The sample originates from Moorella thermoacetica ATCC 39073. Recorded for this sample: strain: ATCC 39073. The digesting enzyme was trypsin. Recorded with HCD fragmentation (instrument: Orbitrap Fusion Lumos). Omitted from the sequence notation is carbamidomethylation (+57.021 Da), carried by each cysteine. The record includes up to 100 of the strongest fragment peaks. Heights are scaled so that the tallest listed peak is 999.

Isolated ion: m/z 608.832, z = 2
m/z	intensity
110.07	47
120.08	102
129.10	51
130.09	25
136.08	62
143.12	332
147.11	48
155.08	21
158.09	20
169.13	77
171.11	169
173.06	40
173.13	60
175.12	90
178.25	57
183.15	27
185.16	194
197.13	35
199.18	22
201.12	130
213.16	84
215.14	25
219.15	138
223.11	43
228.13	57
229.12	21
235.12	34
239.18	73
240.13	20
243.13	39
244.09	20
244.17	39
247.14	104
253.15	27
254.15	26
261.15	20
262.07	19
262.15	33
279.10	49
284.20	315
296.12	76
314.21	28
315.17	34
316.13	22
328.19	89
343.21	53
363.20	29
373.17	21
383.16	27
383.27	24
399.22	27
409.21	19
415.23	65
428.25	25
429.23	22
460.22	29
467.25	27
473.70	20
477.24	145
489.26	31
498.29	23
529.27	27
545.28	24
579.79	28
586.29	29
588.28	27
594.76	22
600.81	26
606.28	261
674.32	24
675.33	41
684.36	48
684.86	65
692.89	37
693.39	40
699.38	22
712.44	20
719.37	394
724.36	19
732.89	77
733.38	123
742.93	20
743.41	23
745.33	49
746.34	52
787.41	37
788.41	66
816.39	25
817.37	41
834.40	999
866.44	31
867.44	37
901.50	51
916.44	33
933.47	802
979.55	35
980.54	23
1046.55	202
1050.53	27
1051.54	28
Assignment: GIIVDIENTSR, probability 99%
Formula: C51H89N15O19; Explained intensity: 61%; Bonds covered: 9 of 10; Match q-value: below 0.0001; Protein: Cell division protein FtsA (ftsA, Q2RK73); Position in protein: 46-56; Protein's organism: Moorella thermoacetica; Observed mass: 1215.649 Da; Stretches of unproven order: G1-I2
Fragment annotation:
m/z 143.12: a2
m/z 158.09: y1-NH3
m/z 171.11: b2
m/z 175.12: y1
m/z 185.16: internal IV-CO
m/z 201.12: internal DI-CO
m/z 213.16: internal IV
m/z 215.14: internal IE-CO
m/z 229.12: internal DI
m/z 243.13: internal IE
m/z 244.09: internal EN
m/z 262.15: y2
m/z 284.20: b3
m/z 328.19: internal IVD
m/z 363.20: y3
m/z 383.27: b4
m/z 460.22: y4-NH3
m/z 477.24: y4
m/z 498.29: b5
m/z 588.28: y5-H2O
m/z 606.28: y5
m/z 719.37: y6
m/z 816.39: y7-H2O
m/z 817.37: y7-NH3
m/z 834.40: y7
m/z 916.44: y8-NH3
m/z 933.47: y8
m/z 1046.55: y9